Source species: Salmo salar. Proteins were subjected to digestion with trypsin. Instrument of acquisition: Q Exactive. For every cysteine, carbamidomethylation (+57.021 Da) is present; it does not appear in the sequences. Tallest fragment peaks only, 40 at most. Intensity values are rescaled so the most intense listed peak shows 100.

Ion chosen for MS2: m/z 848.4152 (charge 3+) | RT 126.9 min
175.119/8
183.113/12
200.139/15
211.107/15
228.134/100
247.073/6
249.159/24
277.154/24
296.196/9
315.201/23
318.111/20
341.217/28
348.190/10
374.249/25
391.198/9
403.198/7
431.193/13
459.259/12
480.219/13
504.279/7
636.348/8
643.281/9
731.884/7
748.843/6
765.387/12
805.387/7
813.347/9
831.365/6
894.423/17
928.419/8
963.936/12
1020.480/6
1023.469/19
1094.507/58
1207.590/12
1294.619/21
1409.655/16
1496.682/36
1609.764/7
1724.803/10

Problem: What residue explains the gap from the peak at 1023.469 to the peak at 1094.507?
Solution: The match is alanine (A): gap 71.038, residue mass 71.037.

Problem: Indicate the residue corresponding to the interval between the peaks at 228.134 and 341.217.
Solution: The interval measures 113.083 and matches leucine or isoleucine (L/I), residue mass 113.084.

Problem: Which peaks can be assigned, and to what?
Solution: {"y1": 175.119, "a2": 200.139, "b2-NH3": 211.107, "b2": 228.134, "int MD": 247.073, "int IY-CO": 249.159, "int IY": 277.154, "int AMD": 318.111, "b3": 341.217, "int YIA": 348.190, "y3": 374.249, "int NIY": 391.198, "int IAMD": 431.193, "b4": 504.279, "y5": 636.348, "y13²⁺": 748.843, "y6": 765.387, "y14²⁺": 805.387, "y7": 894.423, "y16²⁺": 928.419, "y17²⁺": 963.936, "y18²⁺": 1020.480, "y8": 1023.469, "y9": 1094.507, "y10": 1207.590, "y11": 1294.619, "y12": 1409.655, "y13": 1496.682, "y14": 1609.764, "y15": 1724.803}

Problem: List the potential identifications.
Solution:
* LNIYIAMDISDSIAEEEFDKAR | 0.99

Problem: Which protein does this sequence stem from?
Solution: C3/C5 convertase (LOC106563698, A0A1S3L2E5), residues 261 to 282.

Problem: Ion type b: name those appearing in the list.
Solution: b2, b3 and b4.

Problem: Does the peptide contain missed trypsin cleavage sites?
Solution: The enzyme failed to cut after K20, giving a count of 1.

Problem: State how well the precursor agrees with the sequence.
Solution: The m/z calculates to 848.4160, so the error is -0.9 ppm.